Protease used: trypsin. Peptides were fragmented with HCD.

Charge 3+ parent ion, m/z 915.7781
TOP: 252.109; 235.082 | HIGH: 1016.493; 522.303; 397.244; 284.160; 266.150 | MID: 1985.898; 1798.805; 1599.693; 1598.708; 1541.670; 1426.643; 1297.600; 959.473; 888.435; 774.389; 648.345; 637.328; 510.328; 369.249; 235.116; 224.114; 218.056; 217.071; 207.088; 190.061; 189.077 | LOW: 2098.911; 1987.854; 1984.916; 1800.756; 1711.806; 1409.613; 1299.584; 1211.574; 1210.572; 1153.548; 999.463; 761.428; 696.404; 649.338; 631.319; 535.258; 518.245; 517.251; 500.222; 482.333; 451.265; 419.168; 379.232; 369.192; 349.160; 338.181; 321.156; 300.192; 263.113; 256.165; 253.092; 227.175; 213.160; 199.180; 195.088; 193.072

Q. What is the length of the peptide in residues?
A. Residues: 25.

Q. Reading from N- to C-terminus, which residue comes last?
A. R = arginine.

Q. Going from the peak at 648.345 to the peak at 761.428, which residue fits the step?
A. For a gap of 113.083, the match is leucine or isoleucine (L/I), with residue mass 113.084.

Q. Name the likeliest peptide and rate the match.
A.
- NHPSVIIWSLGN[Deamidated]ESGHGANHDALYR | 98%

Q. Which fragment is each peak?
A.
195.088  int GH
199.180  int II-CO
213.160  int VI
224.114  a2
227.175  int II
235.082  b2-NH3
252.109  b2
253.092  int HD
266.150  int PSV-H2O
284.160  int PSV
300.192  int SVI
321.156  y2-NH3
338.181  y2
349.160  b3
397.244  int PSVI
419.168  b4-NH3
451.265  y3
510.328  int PSVII
517.251  b5-H2O
522.303  y4
535.258  b5
631.319  b6-NH3
637.328  y5
648.345  b6
696.404  int PSVIIW
761.428  b7
774.389  y6
888.435  y7
959.473  y8
999.463  y9-NH3
1016.493  y9
1153.548  y10
1210.572  y11
1211.574  y11 isotope
1297.600  y12
1409.613  y13-NH3
1426.643  y13
1541.670  y14
1798.805  y17

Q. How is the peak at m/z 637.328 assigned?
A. The peak at m/z 637.328 is assigned to y5, which represents the last 5 residues (DALYR), charge 1+.

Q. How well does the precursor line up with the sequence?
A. m/z (calc) = 915.7758; error = +2.5 ppm.